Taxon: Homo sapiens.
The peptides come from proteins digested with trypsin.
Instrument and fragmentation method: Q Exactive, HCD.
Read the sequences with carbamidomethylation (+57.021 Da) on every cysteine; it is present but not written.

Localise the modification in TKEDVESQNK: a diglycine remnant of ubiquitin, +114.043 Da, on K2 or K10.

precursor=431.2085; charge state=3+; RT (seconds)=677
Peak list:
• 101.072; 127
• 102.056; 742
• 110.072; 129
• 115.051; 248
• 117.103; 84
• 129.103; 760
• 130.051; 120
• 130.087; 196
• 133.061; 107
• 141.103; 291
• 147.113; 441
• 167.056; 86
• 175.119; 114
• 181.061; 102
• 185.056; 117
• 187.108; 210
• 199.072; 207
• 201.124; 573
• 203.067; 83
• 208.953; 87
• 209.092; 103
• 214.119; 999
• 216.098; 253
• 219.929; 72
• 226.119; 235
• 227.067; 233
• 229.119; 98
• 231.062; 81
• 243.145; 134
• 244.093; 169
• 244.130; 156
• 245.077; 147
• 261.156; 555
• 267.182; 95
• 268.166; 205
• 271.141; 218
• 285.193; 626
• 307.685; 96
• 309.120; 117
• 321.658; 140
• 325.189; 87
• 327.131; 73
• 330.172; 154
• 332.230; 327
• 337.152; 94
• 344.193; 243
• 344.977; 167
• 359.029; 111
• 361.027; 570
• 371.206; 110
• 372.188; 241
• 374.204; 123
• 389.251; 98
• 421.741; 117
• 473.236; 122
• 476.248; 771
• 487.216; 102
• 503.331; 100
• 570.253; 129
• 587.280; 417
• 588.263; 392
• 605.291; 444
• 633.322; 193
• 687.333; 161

The modification must be on K2, not on K10, to fit y1 at 147.113, y4 at 476.248 and y5 at 605.291. The site is K2, that is, TK[GG]EDVESQNK.

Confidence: 99%
Peak annotations: y1 (147.113), y2 (261.156), y4 (476.248), y5 (605.291), b2 (344.193), b3 (473.236), b4 (588.263), b5 (687.333), y1-H2O (129.103), y1-NH3 (130.087), y2-H2O (243.145), y2-NH3 (244.130), y3-H2O (371.206), y3-NH3 (372.188), y5-H2O (587.280), b4-H2O (570.253), int(K[GG]ED) (487.216), imm. Q (101.072), imm. E (102.056)